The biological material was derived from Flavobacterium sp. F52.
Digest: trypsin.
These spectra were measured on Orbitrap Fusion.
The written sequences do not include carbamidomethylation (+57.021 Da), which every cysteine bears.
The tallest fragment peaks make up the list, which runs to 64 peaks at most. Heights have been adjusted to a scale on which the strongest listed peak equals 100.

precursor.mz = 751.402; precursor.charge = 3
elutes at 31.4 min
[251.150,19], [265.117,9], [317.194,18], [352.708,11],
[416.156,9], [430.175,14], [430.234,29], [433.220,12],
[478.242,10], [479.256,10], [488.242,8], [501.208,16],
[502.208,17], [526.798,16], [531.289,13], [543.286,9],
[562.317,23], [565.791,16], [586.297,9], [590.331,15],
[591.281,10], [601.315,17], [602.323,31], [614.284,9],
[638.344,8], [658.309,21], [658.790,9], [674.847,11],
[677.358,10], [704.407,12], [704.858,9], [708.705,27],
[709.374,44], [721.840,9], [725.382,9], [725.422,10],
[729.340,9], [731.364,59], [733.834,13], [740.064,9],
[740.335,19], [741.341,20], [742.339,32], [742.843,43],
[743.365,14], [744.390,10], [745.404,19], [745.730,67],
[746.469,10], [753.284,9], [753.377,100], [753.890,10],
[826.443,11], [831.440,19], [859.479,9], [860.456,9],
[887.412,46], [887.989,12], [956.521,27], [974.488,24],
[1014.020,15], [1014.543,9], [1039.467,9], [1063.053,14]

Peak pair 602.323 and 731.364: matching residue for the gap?
The peaks are 129.041 apart, matching glutamate (E) with residue mass 129.043.

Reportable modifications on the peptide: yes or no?
The answer is no.

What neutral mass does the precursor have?
Neutral mass: 2251.184 Da; formula: (m/z − 1.00728) × 3.

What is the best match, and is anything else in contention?
1. KPDHLITVFAGVDKEAVDAAR (very high)

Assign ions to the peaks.
- 317.194: y3
- 352.708: b6++
- 430.234: y8++
- 478.242: b4
- 531.289: y5
- 565.791: y11++
- 590.331: b11++
- 601.315: y12++
- 602.323: y6
- 674.847: y13++
- 677.358: internal PDHLIT
- 704.407: b6
- 708.705: y20+++
- 731.364: y7
- 745.404: parent-H2O+++
- 745.730: parent-NH3+++
- 831.440: y16++
- 887.989: y17++
- 956.521: y18++
- 974.488: y9
- 1014.020: y19++